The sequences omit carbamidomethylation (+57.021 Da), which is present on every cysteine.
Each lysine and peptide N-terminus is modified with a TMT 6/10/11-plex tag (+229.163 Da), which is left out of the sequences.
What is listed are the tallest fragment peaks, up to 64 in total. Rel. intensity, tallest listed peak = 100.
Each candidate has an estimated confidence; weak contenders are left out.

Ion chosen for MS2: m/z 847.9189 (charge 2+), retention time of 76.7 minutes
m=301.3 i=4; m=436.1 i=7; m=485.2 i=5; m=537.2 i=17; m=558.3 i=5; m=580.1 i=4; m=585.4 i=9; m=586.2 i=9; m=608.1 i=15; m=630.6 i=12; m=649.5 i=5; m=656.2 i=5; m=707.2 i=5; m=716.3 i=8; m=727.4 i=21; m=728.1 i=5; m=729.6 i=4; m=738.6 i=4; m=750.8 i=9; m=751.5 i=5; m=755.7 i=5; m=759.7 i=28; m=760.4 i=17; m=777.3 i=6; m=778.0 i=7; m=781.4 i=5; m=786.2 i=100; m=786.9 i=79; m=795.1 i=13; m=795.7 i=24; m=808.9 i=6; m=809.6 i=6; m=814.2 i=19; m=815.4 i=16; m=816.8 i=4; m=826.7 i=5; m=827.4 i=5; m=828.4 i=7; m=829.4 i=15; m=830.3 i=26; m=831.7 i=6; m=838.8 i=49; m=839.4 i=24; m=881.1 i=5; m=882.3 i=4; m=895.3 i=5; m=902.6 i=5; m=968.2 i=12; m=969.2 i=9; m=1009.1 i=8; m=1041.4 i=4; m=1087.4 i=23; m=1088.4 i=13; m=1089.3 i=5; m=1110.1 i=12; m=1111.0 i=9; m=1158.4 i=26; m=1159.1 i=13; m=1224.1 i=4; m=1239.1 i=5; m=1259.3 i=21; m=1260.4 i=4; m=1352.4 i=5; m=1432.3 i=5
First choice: LLEAASSGEATGDSAS
Probability correct: 0.99
Also possible: none
Molecular formula: C66[13C]4H116N17[15N]O30
Mass error: +1.4 ppm
Intensity explained: 46%
Backbone bonds with an ion: 8 of 15
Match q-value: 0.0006
Species: Mus musculus
Neutral mass: 1693.823 Da
Stretches of unproven order: L2-E3, S7-E9, G12-S16
Fragment assignments: 786.2 = a6 | 838.8 = precursor-H2O^2 | 1158.4 = b10 | 1087.4 = b9 | 727.4 = b5 | 1259.3 = b11 | 814.2 = b6 | 537.2 = y6 | 608.1 = y7 | 1088.4 = b9 M+1 | 1110.1 = y13 | 968.2 = y11 | 969.2 = y11 M+1 | 1111.0 = y13 M+1 | 585.4 = b3 | 436.1 = y5 | 881.1 = y10 | 1352.4 = y15 | 656.2 = b4 | 1260.4 = b11 M+1

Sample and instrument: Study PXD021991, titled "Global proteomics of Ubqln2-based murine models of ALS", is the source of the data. The study covers Homo sapiens and Mus musculus. Recorded for this sample: material: hippocampus; tmt channels: Ubqln2 knockout and wild type littermates mixed; method: TMT10-plex SPS-MS3, Orbitrap Fusion; fraction: 11. Cleaved with trypsin. These are CID spectra. Fragment m/z values are accurate only to about 0.5.